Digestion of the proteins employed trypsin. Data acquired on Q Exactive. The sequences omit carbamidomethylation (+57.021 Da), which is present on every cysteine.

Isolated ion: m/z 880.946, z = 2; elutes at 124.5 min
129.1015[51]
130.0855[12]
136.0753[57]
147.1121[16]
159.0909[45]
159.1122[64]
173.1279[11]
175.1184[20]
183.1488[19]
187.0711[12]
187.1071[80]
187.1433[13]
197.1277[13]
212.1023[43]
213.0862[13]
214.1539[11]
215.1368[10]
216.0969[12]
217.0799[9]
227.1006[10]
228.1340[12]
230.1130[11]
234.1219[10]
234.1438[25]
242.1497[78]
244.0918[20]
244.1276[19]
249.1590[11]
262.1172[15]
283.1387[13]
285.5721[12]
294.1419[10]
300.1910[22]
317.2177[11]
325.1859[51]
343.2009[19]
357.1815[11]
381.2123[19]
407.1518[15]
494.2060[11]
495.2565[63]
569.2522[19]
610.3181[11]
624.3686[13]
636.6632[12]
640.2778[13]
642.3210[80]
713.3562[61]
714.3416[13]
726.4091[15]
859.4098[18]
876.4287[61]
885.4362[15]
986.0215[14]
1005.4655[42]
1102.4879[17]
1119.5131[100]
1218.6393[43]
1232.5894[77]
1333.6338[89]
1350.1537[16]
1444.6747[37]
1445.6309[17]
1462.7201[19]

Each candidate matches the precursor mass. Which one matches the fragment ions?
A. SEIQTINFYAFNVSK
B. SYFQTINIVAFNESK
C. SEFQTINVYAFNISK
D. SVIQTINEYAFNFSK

Answer: D, SVIQTINEYAFNFSK.

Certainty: 99%
Fragment ions: y1-H2O 129.10, y1-NH3 130.09, imm(Y) 136.08, y1 147.11, a2 159.11, b2 187.11, internal TI-CO 187.14, internal TI-H2O 197.13, internal QT-H2O 212.10, internal IQ-CO 214.15, internal TI 215.14, internal NE-CO 216.10, internal IN 228.13, internal QT 230.11, internal FN-CO 234.12, y2 234.14, internal IQ 242.15, internal NE 244.09, internal FN 262.12, b3 300.19, y3 381.21, internal NEY 407.15, y4 495.26, b6-H2O 624.37, y5 642.32, y6 713.36, y7 876.43, y8 1005.47, y9-NH3 1102.49, y9 1119.51, y10 1232.59, y11 1333.63, y12-NH3 1444.67